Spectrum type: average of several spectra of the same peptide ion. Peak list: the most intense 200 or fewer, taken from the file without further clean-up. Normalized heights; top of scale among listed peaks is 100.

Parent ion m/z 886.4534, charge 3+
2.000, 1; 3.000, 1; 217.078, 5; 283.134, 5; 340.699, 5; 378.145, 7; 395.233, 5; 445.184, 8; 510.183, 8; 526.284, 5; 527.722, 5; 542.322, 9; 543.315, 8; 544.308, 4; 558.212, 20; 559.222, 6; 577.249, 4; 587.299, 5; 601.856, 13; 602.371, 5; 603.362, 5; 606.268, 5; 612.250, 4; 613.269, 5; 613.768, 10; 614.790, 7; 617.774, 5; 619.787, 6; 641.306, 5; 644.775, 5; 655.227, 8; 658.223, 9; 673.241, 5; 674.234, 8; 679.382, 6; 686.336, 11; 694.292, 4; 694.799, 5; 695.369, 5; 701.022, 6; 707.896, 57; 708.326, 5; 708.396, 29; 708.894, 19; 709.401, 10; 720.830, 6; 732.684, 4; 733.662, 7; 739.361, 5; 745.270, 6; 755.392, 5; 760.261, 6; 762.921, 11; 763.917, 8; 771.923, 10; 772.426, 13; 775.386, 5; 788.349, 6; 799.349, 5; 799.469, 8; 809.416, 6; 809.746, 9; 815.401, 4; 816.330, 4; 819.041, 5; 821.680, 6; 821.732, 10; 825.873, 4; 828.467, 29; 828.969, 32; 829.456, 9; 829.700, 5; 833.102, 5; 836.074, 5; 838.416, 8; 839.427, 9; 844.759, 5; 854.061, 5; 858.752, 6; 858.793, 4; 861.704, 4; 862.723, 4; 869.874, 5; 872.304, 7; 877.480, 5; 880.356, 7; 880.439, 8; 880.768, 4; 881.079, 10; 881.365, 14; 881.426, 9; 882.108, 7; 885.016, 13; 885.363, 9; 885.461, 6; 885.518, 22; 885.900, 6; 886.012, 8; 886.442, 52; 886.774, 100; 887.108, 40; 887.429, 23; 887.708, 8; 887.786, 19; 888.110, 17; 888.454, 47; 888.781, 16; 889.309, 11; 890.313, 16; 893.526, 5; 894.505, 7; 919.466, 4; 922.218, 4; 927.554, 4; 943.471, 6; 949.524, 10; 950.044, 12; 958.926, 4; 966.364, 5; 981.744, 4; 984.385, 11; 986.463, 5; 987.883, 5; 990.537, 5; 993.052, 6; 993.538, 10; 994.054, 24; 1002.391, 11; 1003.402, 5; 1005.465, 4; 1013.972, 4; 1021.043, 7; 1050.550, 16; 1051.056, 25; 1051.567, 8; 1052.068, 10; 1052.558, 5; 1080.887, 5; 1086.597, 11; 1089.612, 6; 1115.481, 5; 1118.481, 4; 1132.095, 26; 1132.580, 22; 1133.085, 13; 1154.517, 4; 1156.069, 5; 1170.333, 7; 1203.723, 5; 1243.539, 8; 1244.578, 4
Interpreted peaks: y5 = 542.322 | y6 = 679.382 | y8 = 893.526 | y11^2 = 601.856 | y13^2 = 707.896 | y14^2 = 771.923 | y15^2 = 828.467 | y17^2 = 949.524 | y18^2 = 993.052 | y19^2 = 1050.550 | y20^2 = 1132.095 | y21^3 = 809.416 | y22^3 = 838.416 | b5 = 558.212 | b6 = 673.241 | b7 = 760.261 | b8 = 889.309 | b9 = 1002.391 | b10 = 1115.481 | b11 = 1243.539 | y14-H2O^2 = 762.921 | b6-H2O = 655.227 | b9-H2O = 984.385 | parent-H2O^3 = 880.439 | parent^3 = 886.442 | internal-PAN = 283.134 | internal-DSEI = 445.184 | b5 M+1 = 559.222 | y13^2 M+1 = 708.396 | y13^2 M+2 = 708.894 | y13^2 M+3 = 709.401 | y14^2 M+1 = 772.426 | y21^3 M+1 = 809.746 | y15^2 M+1 = 828.969 | parent-H2O^3 M+1 = 880.768 | parent^3 M+1 = 886.774 | parent^3 M+2 = 887.108 | parent^3 M+3 = 887.429 | y18^2 M+1 = 993.538 | b9 M+1 = 1003.402 | y19^2 M+1 = 1051.056 | y19^2 M+2 = 1051.567 | y19^2 M+3 = 1052.068 | y20^2 M+1 = 1132.580 | y20^2 M+2 = 1133.085
Hits:
* GSSYYDSEILQPDPLVLTHPANLK	99%
Elemental formula: C120H185N29O39
Share of listed intensity explained: 50%
Bond coverage: 14 of 23
Order not shown by the fragments: G1-S2, P12-D13, P14-V16, L17-T18, P20-K24

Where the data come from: The biological source of the sample is Zea mays. The experiment used CID for fragmentation.